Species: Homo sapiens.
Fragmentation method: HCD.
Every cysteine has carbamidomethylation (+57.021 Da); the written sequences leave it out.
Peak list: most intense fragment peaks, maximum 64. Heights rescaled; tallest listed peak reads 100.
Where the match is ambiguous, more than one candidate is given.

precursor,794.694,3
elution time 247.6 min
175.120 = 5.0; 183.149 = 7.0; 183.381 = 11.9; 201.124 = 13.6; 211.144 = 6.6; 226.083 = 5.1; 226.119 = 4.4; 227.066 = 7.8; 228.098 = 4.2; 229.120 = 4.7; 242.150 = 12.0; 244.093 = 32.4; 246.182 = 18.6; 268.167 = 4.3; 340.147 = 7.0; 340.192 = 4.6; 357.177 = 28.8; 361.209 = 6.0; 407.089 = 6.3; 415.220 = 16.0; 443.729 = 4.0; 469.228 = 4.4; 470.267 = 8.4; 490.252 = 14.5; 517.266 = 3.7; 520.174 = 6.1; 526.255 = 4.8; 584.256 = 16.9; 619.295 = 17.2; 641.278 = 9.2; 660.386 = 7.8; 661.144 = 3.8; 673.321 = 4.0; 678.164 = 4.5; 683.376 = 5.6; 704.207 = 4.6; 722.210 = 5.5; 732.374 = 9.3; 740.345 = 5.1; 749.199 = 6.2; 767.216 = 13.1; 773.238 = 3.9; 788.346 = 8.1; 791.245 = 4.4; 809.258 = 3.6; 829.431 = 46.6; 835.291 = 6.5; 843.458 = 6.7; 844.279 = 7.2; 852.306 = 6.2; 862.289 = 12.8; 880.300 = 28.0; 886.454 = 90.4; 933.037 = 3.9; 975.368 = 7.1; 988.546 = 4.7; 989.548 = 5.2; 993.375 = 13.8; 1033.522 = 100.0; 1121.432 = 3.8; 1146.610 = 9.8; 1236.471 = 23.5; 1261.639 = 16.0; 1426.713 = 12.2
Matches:
1. [Acetyl]-SDCCMALLQDIFGPLEEDVK | 99%
Modifications: acetylation on the N-terminus | Calculated mass: 2381.0589 Da | Observed mass: 2381.060 Da | Order not fixed by the main ion series: S1-A6, L8-Q9, V19-K20
Identified fragments: 183.149 [int. PL-CO] | 201.124 [int. DI-CO] | 211.144 [int. PL] | 227.066 [b(2)-H2O] | 229.120 [int. DI] | 242.150 [int. LQ] | 244.093 [int. QD] | 246.182 [y(2)] | 268.167 [int. GPL] | 357.177 [int. LQD] | 361.209 [y(3)] | 415.220 [y(7)++] | 443.729 [y(8)++] | 469.228 [int. PLEE] | 490.252 [y(4)] | 517.266 [y(9)++] | 584.256 [int. PLEED] | 619.295 [y(5)] | 678.164 [b(5)-H2O] | 732.374 [y(6)] | 749.199 [b(6)-H2O] | 767.216 [b(6)] | 829.431 [y(7)] | 852.306 [a(7)] | 862.289 [b(7)-H2O] | 880.300 [b(7)] | 886.454 [y(8)] | 975.368 [b(8)-H2O] | 1033.522 [y(9)] | 1146.610 [y(10)] | 1236.471 [b(10)] | 1261.639 [y(11)]